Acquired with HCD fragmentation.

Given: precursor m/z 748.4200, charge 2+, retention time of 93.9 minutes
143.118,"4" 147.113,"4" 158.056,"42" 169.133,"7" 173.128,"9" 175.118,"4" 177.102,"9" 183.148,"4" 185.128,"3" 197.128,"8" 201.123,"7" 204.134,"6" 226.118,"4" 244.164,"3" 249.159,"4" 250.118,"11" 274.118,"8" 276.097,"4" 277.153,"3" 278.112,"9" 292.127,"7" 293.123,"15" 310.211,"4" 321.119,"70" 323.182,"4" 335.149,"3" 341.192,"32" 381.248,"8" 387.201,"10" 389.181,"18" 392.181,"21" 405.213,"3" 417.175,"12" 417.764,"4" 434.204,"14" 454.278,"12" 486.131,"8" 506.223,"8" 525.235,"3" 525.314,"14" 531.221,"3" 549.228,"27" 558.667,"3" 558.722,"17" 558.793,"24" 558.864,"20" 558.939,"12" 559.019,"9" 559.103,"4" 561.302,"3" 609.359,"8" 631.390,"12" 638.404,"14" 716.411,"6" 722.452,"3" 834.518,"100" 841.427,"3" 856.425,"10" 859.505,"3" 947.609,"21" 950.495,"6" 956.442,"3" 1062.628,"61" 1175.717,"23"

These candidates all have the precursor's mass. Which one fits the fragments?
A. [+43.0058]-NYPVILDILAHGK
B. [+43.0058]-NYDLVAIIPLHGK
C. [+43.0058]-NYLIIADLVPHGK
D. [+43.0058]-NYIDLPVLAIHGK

D, that is, [+43.0058]-NYIDLPVLAIHGK. Match counts for b and y ions: 8 for A, 9 for B, 8 for C and 15 for D.

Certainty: confident
Peak identities: y1 (147.11) | b1 (158.06) | PV-CO internal (169.13) | LA internal (185.13) | PV internal (197.13) | y2 (204.13) | YI-CO internal (249.16) | YI internal (277.15) | a2 (293.12) | LPV internal (310.21) | b2 (321.12) | y3-H2O (323.18) | y3 (341.19) | PVLA internal (381.25) | YID internal (392.18) | b3-NH3 (417.18) | y8 2+ (417.76) | b3 (434.20) | y4 (454.28) | y5 (525.31) | b4-H2O (531.22) | b4 (549.23) | PVLAIH internal (631.39) | y6 (638.40) | y8 (834.52) | y9 (947.61) | y10 (1062.63) | y11 (1175.72)